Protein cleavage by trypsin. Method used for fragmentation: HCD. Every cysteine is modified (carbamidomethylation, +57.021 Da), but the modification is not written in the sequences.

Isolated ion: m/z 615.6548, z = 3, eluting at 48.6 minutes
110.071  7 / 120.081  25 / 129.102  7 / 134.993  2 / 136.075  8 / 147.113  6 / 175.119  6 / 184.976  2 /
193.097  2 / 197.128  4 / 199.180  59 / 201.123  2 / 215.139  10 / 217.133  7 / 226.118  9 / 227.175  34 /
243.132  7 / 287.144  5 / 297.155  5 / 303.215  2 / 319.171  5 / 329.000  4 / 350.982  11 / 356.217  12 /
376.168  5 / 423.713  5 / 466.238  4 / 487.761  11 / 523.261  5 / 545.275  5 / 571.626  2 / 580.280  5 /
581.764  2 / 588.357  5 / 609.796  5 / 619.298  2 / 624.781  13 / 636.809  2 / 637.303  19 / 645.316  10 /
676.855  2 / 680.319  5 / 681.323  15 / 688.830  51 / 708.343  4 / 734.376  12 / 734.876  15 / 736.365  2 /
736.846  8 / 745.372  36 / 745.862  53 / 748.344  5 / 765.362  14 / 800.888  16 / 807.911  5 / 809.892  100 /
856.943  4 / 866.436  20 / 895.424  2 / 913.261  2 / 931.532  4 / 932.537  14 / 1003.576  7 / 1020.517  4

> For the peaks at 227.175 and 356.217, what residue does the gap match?
With a residue mass of 129.043, glutamate (E) matches the gap of 129.042.

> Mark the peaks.
809.892 -> y(13)(2+), 199.180 -> a(2), 688.830 -> y(11)(2+), 745.372 -> y(12)(2+), 227.175 -> b(2), 866.436 -> y(14)(2+), 800.888 -> y(13)-18(2+), 356.217 -> b(3), 487.761 -> y(7)(2+), 215.139 -> int. LE-28, 645.316 -> y(10)(2+), 129.102 -> y(1)-18, 243.132 -> int. LE, 147.113 -> y(1), 545.275 -> y(8)(2+), 680.319 -> y(11)-17(2+), 609.796 -> y(9)(2+), 201.123 -> int. IS, 303.215 -> y(2), 736.365 -> y(12)-18(2+)

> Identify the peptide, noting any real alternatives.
{"LLEISAEDAERWERK": 0.99}

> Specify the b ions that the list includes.
b2 and b3.

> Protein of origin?
Pre-mRNA-splicing factor SYF2 (SYF2, O95926), residues 100 to 114.

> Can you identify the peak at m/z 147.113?
That's y(1) at m/z 147.113, in other words the last residue (K), charge 1+.

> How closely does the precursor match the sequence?
Calculated m/z 615.6549 implies an error of -0.1 ppm.